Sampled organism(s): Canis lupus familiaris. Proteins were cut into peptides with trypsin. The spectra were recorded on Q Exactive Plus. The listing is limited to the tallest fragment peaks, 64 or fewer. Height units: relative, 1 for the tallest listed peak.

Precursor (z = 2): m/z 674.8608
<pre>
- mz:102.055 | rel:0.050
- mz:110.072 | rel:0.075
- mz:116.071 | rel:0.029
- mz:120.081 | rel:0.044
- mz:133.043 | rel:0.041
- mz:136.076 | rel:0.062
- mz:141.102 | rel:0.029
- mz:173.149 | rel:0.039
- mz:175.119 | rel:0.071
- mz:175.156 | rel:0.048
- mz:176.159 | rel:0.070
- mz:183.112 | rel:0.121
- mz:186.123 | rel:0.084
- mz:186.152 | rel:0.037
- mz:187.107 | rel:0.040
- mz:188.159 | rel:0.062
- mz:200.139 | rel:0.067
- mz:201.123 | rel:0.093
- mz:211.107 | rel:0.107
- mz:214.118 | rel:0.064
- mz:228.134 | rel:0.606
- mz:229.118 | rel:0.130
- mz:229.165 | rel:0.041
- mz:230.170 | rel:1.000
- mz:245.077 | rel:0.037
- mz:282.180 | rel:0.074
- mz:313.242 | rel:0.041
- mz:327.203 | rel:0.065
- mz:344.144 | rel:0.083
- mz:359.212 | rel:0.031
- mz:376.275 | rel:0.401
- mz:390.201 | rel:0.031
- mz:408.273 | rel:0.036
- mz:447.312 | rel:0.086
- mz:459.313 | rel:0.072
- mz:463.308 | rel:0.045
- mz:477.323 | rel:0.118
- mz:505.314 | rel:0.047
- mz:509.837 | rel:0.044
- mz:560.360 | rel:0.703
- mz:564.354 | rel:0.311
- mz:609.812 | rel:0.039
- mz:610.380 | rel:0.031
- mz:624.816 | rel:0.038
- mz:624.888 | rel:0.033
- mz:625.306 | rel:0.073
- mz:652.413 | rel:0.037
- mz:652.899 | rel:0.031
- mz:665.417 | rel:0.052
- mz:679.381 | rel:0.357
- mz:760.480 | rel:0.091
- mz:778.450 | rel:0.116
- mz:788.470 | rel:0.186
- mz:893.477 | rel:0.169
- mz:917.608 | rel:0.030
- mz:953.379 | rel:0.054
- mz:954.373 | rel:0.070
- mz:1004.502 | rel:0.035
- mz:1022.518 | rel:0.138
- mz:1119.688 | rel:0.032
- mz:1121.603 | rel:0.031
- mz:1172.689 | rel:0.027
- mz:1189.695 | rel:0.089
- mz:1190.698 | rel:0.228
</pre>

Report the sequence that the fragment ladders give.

At charge 2+, a precursor m/z of 674.8608 gives a neutral mass of 1347.707 Da.

y series | from C-terminus | start H2O + H+ (19.018):
y1 376.275: +357.257 = K(+229.16)
y2 477.323: +101.048 = T
y3 564.354: +87.031 = S
y4 679.381: +115.027 = D
y5 778.450: +99.069 = V
y6 893.477: +115.027 = D
y7 1022.518: +129.041 = E
From the final y ion to the full peptide (MH+): 326.20 = a stretch of undetermined residues

In the b series, reading runs from the N-terminus and begins at a proton (1.007):
b2 228.134: +227.127 = tentatively A + R, or L/I + N, or Q + V, order unknown
b3 327.203: +99.069 = V

The steps fix [227.127 Da]VEDVDSTK[TMT6plex], where a mass stands for residues that they leave open.

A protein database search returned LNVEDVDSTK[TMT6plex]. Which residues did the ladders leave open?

- LN: calculated 227.127, observed 227.127
Total: 1347.708 Da calculated, 1347.707 Da from the precursor.

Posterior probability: 99%
Fragment annotation: 102.055 -> imm(E), 200.139 -> a2, 211.107 -> b2-NH3, 228.134 -> b2, 230.170 -> cleaved tag, 327.203 -> b3, 344.144 -> internal VED, 376.275 -> y1, 459.313 -> y2-H2O, 477.323 -> y2, 564.354 -> y3, 679.381 -> y4, 778.450 -> y5, 893.477 -> y6, 1004.502 -> y7-H2O, 1022.518 -> y7